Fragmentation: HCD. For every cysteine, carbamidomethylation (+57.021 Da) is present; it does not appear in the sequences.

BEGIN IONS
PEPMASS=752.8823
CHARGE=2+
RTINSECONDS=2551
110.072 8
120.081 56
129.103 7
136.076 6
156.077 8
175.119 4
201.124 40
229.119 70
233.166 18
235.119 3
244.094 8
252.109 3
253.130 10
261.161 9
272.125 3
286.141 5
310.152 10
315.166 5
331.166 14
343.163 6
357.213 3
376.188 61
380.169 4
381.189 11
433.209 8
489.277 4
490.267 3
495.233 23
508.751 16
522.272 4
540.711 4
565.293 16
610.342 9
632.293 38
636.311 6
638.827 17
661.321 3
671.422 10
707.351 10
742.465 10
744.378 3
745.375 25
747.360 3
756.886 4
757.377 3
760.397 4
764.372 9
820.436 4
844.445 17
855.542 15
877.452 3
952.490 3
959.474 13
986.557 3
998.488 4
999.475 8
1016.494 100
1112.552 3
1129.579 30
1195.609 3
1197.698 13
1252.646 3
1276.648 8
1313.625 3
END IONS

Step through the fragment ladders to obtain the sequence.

The precursor ion at m/z 752.8823 carries charge 2+, so its neutral mass is 1503.750 Da.

y series, read from the C-terminus, beginning at water plus a proton (19.018):
y1 156.077: +137.059 = H
y2 253.130: +97.053 = P
y3 310.152: +57.022 = G
y4 381.189: +71.037 = A
y5 495.233: +114.044 = N
y6 632.293: +137.060 = H
y7 745.375: +113.082 = L/I
y8 844.445: +99.070 = V
y9 959.474: +115.029 = D
y10 1016.494: +57.020 = G
y11 1129.579: +113.085 = L/I
y12 1276.648: +147.069 = F
Subtracting the last y ion from MH+: 228.11 = a gap that fits D + L/I, or E + V, or M + P (order open)

From a start of one proton (1.007), the b ions read from the N-terminal end:
b2 229.119: +228.112 = a gap that fits D + L/I, or E + V, or M + P (order open)
b3 376.188: +147.069 = F
b4 489.277: +113.089 = L/I
b6 661.321: +172.044 = a gap that fits D + G (order open)
b7 760.397: +99.076 = V
b? 1195.609: +435.212 = a gap, not read here
b? 1252.646: +57.037 = G
MH+ less water exceeds the last b ion by 234.10, corresponding to a gap that fits A + Y, or F + S, or H + P (order open)

That gives <228.112>FLGDVLHNAGPH; these steps do not settle the rest. Mass does not tell L from I, so L stands for either.

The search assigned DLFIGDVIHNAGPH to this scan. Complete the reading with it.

228.112 Da is DL, whose residues add up to 228.111.
Calculated mass 1503.747 Da; observed 1503.750 Da.

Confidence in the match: 99%
Annotation: [(156.077, "y1 +H"), (253.130, "y2 +P"), (310.152, "y3 +G"), (381.189, "y4 +A"), (495.233, "y5 +N"), (632.293, "y6 +H"), (745.375, "y7 +I"), (844.445, "y8 +V"), (959.474, "y9 +D"), (1016.494, "y10 +G"), (508.751, "y10^2"), (1129.579, "y11 +I"), (565.293, "y11^2"), (1276.648, "y12 +F"), (638.827, "y12^2"), (229.119, "b2 +DL"), (376.188, "b3 +F"), (489.277, "b4 +I"), (661.321, "b6 +GD"), (760.397, "b7 +V"), (1195.609, "b11"), (1252.646, "b12 +G"), (235.119, "y2-H2O"), (998.488, "y10-H2O"), (999.475, "y10-NH3"), (1112.552, "y11-NH3"), (201.124, "a2"), (233.166, "int. LF-CO"), (252.109, "int. HN"), (261.161, "int. LF"), (272.125, "int. GDV"), (286.141, "int. IGD"), (380.169, "int. HNAG"), (433.209, "int. FIGD"), (110.072, "Imm-H"), (120.081, "Imm-F")]